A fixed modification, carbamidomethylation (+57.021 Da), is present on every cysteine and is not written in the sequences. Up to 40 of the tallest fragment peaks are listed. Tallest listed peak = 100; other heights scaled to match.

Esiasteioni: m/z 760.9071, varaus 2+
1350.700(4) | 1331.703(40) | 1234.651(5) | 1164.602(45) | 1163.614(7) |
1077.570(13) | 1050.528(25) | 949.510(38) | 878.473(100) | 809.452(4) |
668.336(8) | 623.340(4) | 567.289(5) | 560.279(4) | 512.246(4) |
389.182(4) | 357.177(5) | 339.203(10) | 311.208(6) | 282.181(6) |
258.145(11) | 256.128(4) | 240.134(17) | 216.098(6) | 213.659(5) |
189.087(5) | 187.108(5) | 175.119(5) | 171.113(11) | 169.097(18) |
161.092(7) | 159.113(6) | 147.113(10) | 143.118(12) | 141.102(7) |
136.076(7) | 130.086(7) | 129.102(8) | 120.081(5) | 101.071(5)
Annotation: {"878.473": "y8", "1164.602": "y11", "949.510": "y9", "169.097": "int AP", "240.134": "b3-H2O", "1077.570": "y10", "143.118": "a2", "171.113": "b2", "258.145": "b3", "339.203": "b4-H2O", "668.336": "y6", "141.102": "int AP-CO", "161.092": "int TS-CO", "159.113": "int SV-CO", "216.098": "int SQ", "282.181": "int API", "187.108": "int SV", "101.071": "Imm-Q", "175.119": "y1", "567.289": "y5", "120.081": "Imm-F", "189.087": "int TS", "1350.700": "y13"}
Peptide call: GISVSQAPITSTGFR [99%]
Monoisotopic mass: 1519.7995 Da | Precursor mass error: +0.1 ppm | Share of listed intensity explained: 70% | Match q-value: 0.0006 | Measured neutral mass: 1519.800 Da | Order taken from the database: G1-I2, P8-I9, S11-F14

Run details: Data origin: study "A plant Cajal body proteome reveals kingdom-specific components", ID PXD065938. The sample was prepared from Nicotiana benthamiana. The sample: material: leaf; extract: streptavidin-enriched biotinylated proteins; treatment: biotin labelling; method: Q Exactive HF, top7; pooled peak list. The digest was prepared with trypsin. Fragment peaks have been charge-reduced to 1+ wherever their charge could be determined.